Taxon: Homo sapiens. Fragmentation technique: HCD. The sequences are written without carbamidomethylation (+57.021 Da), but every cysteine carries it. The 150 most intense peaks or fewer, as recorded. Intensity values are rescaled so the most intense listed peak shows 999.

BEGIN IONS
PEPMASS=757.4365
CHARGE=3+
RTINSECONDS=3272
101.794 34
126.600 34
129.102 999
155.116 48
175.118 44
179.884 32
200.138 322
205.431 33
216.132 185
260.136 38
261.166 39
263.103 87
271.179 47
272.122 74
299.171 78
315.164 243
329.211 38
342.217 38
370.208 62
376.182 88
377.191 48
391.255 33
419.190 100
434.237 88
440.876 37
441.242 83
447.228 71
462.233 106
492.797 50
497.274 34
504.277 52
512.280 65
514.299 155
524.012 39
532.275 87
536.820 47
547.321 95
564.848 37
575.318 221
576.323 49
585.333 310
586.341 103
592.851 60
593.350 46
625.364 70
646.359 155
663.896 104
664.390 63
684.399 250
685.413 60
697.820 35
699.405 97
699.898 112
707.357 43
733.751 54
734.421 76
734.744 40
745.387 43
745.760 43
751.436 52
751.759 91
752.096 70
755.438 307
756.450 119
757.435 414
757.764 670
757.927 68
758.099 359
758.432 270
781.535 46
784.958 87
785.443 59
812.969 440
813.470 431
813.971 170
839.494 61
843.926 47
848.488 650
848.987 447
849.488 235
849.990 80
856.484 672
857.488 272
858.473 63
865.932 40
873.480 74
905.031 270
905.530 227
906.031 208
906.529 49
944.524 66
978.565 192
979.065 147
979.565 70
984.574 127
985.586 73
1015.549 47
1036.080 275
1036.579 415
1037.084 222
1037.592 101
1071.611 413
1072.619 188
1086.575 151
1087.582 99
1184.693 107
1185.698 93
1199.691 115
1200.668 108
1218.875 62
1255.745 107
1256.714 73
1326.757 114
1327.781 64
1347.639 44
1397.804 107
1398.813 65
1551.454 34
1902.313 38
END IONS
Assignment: AKDFLAGGIAAAISKTAVAPIER
Probability correct: 0.99
PTMs: none
Molecular formula: C102H172N28O30
Theoretical neutral mass: 2269.2794 Da
Error: +3.6 ppm
Protein's organism: Homo sapiens
Measured neutral mass: 2269.288 Da
Order not fixed by the main ion series: G7-I9, P20-E22
Annotation: 175.118 y1 | 514.299 y4 | 585.333 y5 | 684.399 y6 | 755.438 y7 | 856.484 y8 | 984.574 y9 | 492.797 y9++ | 1071.611 y10 | 1184.693 y11 | 592.851 y11++ | 1255.745 y12 | 1326.757 y13 | 663.896 y13++ | 1397.804 y14 | 699.405 y14++ | 812.969 y17++ | 848.488 y18++ | 905.031 y19++ | 978.565 y20++ | 1036.080 y21++ | 733.751 y22+++ | 200.138 b2 | 315.164 b3 | 462.233 b4 | 575.318 b5 | 646.359 b6 | 873.480 b9 | 944.524 b10 | 1015.549 b11 | 1086.575 b12 | 497.274 y4-NH3 | 839.494 y18-H2O++ | 785.443 b17-NH3++ | 434.237 a4 | 547.321 a5 | 751.436 prec-H2O+++ | 751.759 prec-NH3+++ | 757.435 prec+++ | 216.132 internal SK | 263.103 internal DF | 299.171 internal LAGG | 376.182 internal DFL | 504.277 internal KDFL | 576.323 b5 isotope | 586.341 y5 isotope | 593.350 y11++ isotope | 752.096 prec-NH3+++ isotope | 757.764 prec+++ isotope | 758.099 prec+++ 2nd isotope | 758.432 prec+++ 3rd isotope | 813.470 y17++ isotope | 813.971 y17++ 2nd isotope | 848.987 y18++ isotope | 849.488 y18++ 2nd isotope | 849.990 y18++ 3rd isotope | 857.488 y8 isotope | 905.530 y19++ isotope | 906.031 y19++ 2nd isotope | 906.529 y19++ 3rd isotope | 979.065 y20++ isotope | 979.565 y20++ 2nd isotope | 985.586 y9 isotope | 1036.579 y21++ isotope | 1037.084 y21++ 2nd isotope | 1037.592 y21++ 3rd isotope | 1072.619 y10 isotope | 1087.582 b12 isotope | 1185.698 y11 isotope | 1398.813 y14 isotope